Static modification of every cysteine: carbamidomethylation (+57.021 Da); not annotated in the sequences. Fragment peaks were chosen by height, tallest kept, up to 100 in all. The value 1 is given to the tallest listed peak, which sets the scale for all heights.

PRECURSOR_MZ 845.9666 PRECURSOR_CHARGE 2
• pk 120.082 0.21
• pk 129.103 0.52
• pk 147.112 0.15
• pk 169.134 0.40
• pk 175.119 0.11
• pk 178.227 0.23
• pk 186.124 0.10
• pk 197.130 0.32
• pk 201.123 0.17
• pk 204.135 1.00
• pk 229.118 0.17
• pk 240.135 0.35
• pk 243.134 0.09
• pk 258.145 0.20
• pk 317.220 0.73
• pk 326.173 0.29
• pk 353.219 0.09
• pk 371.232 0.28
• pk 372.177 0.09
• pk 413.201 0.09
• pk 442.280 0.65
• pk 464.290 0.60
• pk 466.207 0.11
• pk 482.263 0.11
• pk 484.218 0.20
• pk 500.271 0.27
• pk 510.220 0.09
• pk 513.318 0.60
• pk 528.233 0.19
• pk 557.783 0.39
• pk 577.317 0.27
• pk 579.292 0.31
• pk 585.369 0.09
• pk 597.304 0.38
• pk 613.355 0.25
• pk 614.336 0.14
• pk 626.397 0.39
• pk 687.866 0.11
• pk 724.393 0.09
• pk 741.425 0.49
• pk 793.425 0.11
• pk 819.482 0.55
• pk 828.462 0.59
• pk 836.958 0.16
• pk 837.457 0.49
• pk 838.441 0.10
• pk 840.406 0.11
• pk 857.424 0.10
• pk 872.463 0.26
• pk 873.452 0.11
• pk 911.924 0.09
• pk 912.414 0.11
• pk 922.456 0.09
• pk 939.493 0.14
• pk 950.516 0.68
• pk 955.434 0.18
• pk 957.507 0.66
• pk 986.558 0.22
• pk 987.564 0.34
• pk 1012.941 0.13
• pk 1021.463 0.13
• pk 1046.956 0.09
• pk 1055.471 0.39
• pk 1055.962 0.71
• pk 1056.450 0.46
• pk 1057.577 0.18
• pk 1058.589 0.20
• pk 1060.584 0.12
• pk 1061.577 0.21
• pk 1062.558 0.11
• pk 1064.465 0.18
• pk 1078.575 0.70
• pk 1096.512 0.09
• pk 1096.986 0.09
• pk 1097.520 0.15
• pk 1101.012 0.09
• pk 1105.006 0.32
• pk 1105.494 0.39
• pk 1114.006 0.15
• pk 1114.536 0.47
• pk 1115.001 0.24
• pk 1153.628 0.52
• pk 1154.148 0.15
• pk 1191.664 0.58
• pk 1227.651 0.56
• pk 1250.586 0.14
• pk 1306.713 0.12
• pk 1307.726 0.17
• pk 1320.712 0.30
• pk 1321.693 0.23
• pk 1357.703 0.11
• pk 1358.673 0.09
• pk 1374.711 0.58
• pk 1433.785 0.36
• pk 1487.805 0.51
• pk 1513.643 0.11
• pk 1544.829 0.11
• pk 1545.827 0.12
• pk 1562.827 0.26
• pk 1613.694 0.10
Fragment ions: 120.082 (F immonium) | 129.103 (y1-H2O) | 147.112 (y1) | 186.124 (y2-H2O) | 204.135 (y2) | 240.135 (b2-H2O) | 243.134 (int EL) | 258.145 (b2) | 317.220 (y3) | 353.219 (b3-H2O) | 371.232 (b3) | 372.177 (int ELE) | 464.290 (y4) | 482.263 (b4-H2O) | 500.271 (b4) | 557.783 (b10++) | 613.355 (b5) | 687.866 (b12++) | 724.393 (b6-NH3) | 741.425 (b6) | 819.482 (y8) | 836.958 (parent-H2O++) | 837.457 (parent-NH3++) | 872.463 (b7) | 950.516 (y9) | 1078.575 (y10) | 1097.520 (b10-NH3) | 1114.536 (b10) | 1191.664 (y11) | 1227.651 (b11) | 1320.712 (y12) | 1357.703 (b12-NH3) | 1374.711 (b12) | 1433.785 (y13) | 1487.805 (b13) | 1544.829 (b14) | 1545.827 (y14-NH3) | 1562.827 (y14)
Interpretation: KELELQMGNALFIGK (0.99)
Mods: none
Monoisotopic mass: 1689.9124 Da
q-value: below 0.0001
Measured neutral mass: 1689.919 Da
Order not fixed by the main ion series: G8-A10

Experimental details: Digestion of the proteins employed trypsin. Spectra were acquired by HCD fragmentation; the instrument was Orbitrap Fusion Lumos.